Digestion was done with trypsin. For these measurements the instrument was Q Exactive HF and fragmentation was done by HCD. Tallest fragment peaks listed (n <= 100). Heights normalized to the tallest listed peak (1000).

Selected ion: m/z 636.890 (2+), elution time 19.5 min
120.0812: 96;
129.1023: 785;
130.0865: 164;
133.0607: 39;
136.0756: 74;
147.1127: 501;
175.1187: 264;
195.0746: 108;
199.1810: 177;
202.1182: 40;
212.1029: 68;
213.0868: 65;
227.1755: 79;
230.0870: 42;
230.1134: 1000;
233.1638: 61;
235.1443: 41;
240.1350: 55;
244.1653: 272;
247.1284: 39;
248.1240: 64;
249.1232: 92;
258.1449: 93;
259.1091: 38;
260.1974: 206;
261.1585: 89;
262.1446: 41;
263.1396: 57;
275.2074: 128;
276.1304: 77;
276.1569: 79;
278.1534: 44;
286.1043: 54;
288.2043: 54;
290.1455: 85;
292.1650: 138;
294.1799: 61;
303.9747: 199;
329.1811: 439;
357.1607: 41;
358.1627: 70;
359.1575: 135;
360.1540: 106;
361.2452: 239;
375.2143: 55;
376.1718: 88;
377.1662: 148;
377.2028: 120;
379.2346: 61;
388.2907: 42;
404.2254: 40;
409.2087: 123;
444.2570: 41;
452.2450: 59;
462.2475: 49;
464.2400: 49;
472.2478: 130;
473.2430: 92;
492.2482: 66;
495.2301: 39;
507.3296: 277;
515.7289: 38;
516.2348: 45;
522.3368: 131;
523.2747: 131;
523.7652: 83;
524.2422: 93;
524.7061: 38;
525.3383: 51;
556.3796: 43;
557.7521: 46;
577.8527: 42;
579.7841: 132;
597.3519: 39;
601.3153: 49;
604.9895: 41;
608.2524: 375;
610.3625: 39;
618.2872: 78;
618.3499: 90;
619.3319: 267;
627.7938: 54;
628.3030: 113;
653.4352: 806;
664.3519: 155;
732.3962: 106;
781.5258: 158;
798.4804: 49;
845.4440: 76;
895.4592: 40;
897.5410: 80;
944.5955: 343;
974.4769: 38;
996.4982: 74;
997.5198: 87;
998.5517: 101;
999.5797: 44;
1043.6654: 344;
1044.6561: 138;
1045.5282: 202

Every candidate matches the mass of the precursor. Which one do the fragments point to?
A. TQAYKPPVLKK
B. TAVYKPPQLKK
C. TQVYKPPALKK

Choose C, TQVYKPPALKK.

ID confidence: 0.99
What each peak is: y1 +K 147.1127; y2 +K 275.2074; y3 +L 388.2907; y5 +PA 556.3796; y6 +P 653.4352; y7 +K 781.5258; y8 +Y 944.5955; y9 +V 1043.6654; y9(2+) 522.3368; b2 +TQ 230.1134; b3 +V 329.1811; b4 +Y 492.2482; b9 998.5517; y1-H2O 129.1023; y1-NH3 130.0865; y10-NH3(2+) 577.8527; b2-H2O 212.1029; b2-NH3 213.0868; a2 202.1182; internal-PPAL 379.2346; internal-PPALK 507.3296; Imm-Y 136.0756